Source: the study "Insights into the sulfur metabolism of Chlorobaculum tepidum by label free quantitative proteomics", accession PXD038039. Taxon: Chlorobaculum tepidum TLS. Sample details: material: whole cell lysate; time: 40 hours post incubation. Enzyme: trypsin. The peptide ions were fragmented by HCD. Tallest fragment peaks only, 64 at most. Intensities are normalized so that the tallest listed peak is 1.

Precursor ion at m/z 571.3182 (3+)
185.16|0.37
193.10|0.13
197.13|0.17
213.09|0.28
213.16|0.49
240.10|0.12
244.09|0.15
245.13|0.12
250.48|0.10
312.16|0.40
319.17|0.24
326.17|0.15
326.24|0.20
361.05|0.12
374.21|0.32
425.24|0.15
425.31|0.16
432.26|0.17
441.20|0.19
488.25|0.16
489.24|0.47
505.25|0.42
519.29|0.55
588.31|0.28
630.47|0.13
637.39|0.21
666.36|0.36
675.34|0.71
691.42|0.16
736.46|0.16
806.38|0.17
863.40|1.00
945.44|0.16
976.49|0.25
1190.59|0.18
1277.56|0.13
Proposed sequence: LVIVPDVLGMSVDQAR
Probability correct: 99%
PTMs: none; Calculated mass: 1710.9338 Da; Mass error: -0.6 ppm; Explained intensity: 66%; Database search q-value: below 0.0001; Species: Chlorobaculum tepidum; Neutral mass: 1710.933 Da; Residues the ladder does not order: L1-V2, Q14-R16
Matched peaks:
185.16: a2
197.13: internal-VP
213.09: internal-PD
213.16: b2
244.09: internal-DQ
245.13: y4^2+
312.16: internal-VPD
326.24: b3
374.21: y3
425.24: internal-IVPD
425.31: b4
489.24: y4
588.31: y5
637.39: b6
675.34: y6
736.46: b7
806.38: y7
863.40: y8
976.49: y9
1190.59: y11